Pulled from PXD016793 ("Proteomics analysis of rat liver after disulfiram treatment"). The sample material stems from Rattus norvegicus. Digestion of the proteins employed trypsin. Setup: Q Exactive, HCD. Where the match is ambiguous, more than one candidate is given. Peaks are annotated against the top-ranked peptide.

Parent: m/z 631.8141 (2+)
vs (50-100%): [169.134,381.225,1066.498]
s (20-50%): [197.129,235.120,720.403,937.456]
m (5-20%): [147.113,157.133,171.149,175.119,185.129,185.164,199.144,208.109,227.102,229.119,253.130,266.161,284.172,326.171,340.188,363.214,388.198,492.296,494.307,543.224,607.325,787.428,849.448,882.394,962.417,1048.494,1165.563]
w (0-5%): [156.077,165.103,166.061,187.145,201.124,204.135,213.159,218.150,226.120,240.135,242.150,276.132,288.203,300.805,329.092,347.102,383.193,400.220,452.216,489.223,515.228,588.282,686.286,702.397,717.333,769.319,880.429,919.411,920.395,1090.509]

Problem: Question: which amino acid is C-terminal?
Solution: Lysine (K)

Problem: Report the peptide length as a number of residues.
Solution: 11 amino acid residues.

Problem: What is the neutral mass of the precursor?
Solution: 1261.614 Da, obtained as 2 × (m/z − 1.00728).

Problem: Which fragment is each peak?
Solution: [(147.113, "y1"), (169.134, "a2"), (197.129, "b2"), (201.124, "internal VE-CO"), (227.102, "internal PE"), (229.119, "internal VE"), (235.120, "internal PH"), (266.161, "y2-H2O"), (284.172, "y2"), (326.171, "b3"), (329.092, "internal EGC(cam)-H2O"), (340.188, "internal PEL"), (347.102, "internal EGC(cam)"), (363.214, "y3-H2O"), (381.225, "y3"), (383.193, "b4"), (494.307, "y4"), (515.228, "a5"), (543.224, "b5"), (702.397, "y6-H2O"), (720.403, "y6"), (769.319, "b7"), (880.429, "y7"), (937.456, "y8"), (1048.494, "y9-H2O"), (1066.498, "y9"), (1165.563, "y10")]

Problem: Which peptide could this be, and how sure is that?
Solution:
1) PVEGC(cam)PELPHK (0.99)

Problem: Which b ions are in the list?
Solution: b2, b3, b4, b5 and b7.

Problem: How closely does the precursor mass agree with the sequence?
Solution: Error +0.9 ppm vs. calculated m/z 631.8135.

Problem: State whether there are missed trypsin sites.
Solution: No site was missed.